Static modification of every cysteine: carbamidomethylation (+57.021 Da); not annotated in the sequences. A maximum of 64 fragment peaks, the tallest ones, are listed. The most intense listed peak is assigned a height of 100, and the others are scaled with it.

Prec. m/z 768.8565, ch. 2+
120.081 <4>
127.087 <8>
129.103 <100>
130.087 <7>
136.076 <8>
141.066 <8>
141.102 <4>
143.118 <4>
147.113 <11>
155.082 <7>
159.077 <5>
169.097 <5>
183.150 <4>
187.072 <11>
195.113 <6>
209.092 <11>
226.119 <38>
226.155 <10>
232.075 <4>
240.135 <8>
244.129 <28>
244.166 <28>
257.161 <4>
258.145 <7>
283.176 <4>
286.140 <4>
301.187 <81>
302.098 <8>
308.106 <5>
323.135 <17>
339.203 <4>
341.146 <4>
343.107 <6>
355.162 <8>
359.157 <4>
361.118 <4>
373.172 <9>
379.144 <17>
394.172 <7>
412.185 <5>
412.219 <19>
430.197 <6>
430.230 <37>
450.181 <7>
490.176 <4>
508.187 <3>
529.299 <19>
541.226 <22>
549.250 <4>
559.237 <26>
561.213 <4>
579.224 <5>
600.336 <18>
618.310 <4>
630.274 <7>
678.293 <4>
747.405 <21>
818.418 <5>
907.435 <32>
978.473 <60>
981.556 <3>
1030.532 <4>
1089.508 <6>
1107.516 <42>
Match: ADDKEACFAVEGPK (secure, 99%)
Modified residues: only the fixed ones; Chemical formula: C65H101N17O24S; Precursor error: +3.8 ppm; Matched intensity: 82%; Cleavages seen: 12 of 13; Cleavage: one end was not made by the enzyme
Peak assignments:
| m/z | ion |
|---|---|
| 129.103 | y1-18 |
| 301.187 | y3 |
| 978.473 | y9 |
| 1107.516 | y10 |
| 430.230 | y4 |
| 907.435 | y8 |
| 244.129 | int(DK) |
| 244.166 | y2 |
| 559.237 | b5 |
| 541.226 | b5-18 |
| 747.405 | y7 |
| 529.299 | y5 |
| 412.219 | y4-18 |
| 600.336 | y6 |
| 379.144 | int(ACF) |
| 147.113 | y1 |
| 187.072 | b2 |
| 226.155 | y2-18 |
| 373.172 | int(DKE) |
| 355.162 | int(DKE-18) |
| 127.087 | int(GP-28) |
| 302.098 | b3 |
| 240.135 | int(KE-18) |
| 258.145 | int(KE) |
| 155.082 | int(GP) |
| 630.274 | b6 |
| 450.181 | int(ACFA) |
| 130.087 | y1-17 |
| 1089.508 | y10-18 |
| 343.107 | int(EAC-18) |
| 430.197 | b4 |
| 308.106 | int(CF) |
| 159.077 | a2 |
| 412.185 | b4-18 |
| 361.118 | int(EAC) |
| 232.075 | int(AC) |
| 618.310 | y11(2+) |
| 283.176 | y3-18 |
| 120.081 | F immonium |
| 286.140 | int(VEG) |
| 359.157 | int(DDK) |
| 508.187 | int(EACF) |

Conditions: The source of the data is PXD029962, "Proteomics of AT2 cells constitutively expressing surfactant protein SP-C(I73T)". The origin of the sample is Mus musculus. Proteomic comparison of isolated lung alveolar type 2 cells from postnatal day 21 mice. Mice carry the surfactant protein C I73T knock-in mutation, with or without AT2-specific Emc3 deletion, and are compared with controls. The aim is to see how Emc3 loss changes the proteome altered by the mutation. The sample: strain: C57BL/6J; material: isolated lung alveolar type 2 cells; genotype: wild type (WT/CreERT). The proteins underwent trypsin digestion. The peptide ions were fragmented by HCD; the mass spectrometer was Q Exactive HF.